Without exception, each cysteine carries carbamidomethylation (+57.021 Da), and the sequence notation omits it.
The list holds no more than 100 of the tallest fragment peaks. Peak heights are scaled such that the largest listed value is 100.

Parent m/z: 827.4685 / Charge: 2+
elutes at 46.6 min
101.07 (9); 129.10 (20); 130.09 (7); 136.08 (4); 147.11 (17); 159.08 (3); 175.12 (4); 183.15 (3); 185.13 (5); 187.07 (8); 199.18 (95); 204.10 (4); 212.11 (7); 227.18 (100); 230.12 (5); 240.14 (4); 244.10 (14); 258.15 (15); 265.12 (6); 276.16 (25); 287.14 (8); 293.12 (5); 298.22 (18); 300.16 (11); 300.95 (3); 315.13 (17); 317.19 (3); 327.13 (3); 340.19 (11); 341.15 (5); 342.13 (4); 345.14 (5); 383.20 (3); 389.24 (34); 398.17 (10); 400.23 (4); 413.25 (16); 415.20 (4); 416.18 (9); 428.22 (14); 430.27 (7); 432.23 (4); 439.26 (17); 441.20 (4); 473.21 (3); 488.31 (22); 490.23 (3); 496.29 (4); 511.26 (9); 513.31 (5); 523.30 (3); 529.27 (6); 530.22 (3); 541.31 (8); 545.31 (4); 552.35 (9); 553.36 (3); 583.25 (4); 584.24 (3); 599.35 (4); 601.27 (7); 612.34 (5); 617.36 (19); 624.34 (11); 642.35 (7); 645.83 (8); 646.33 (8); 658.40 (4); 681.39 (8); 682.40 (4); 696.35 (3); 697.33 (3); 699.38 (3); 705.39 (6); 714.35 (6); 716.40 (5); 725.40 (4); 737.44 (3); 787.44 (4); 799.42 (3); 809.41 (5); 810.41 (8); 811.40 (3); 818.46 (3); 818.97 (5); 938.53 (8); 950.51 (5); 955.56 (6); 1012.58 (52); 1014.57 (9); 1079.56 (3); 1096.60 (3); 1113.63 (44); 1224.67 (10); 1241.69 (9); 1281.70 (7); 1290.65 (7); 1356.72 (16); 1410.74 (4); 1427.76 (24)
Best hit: ILADQTGQPIEVIEK (99%)
Calculated monoisotopic mass: 1652.8985 Da
Precursor mass error: +14.5 ppm
Backbone bonds with an ion: 11 of 14
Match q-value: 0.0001
From protein: ATP-dependent Clp protease proteolytic subunit (clpP, A0AAW9JQK9)
Position in protein: 153-167
Taxon: Carnobacterium maltaromaticum
Observed mass: 1652.922 Da
Marked peaks: 147.11: y1 +K | 276.16: y2 +E | 389.24: y3 +I | 488.31: y4 +V | 617.36: y5 +E | 955.56: y8 +QPI | 1012.58: y9 +G | 1113.63: y10 +T | 1241.69: y11 +Q | 1356.72: y12 +D | 1427.76: y13 +A | 227.18: b2 +IL | 298.22: b3 +A | 413.25: b4 +D | 541.31: b5 +Q | 642.35: b6 +T | 699.38: b7 +G | 129.10: y1-H2O | 130.09: y1-NH3 | 258.15: y2-H2O | 599.35: y5-H2O | 938.53: y8-NH3 | 1096.60: y10-NH3 | 1224.67: y11-NH3 | 612.34: y11-H2O^2 | 523.30: b5-H2O | 624.34: b6-H2O | 810.41: b8-NH3 | 199.18: a2 | 513.31: a5 | 818.46: p-H2O^2 | 159.08: internal TG | 185.13: internal LA | 187.07: internal AD | 212.11: internal QT-H2O | 230.12: internal QT | 244.10: internal DQ | 287.14: internal QTG | 300.16: internal LAD | 315.13: internal ADQ | 327.13: internal DQT-H2O | 340.19: internal PIE | 345.14: internal DQT | 415.20: internal QTGQ | 416.18: internal ADQT | 428.22: internal LADQ | 439.26: internal PIEV | 552.35: internal PIEVI | 681.39: internal PIEVIE | 101.07: Q immonium | 818.97: p-H2O^2 M+1

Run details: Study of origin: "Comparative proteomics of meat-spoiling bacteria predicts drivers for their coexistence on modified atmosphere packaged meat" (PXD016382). The sample: material: bacterial cells; medium: meat simulation medium; time: exponential growth phase. Proteins were proteolysed with trypsin. Acquisition details: instrument Q Exactive HF-X, fragmentation HCD.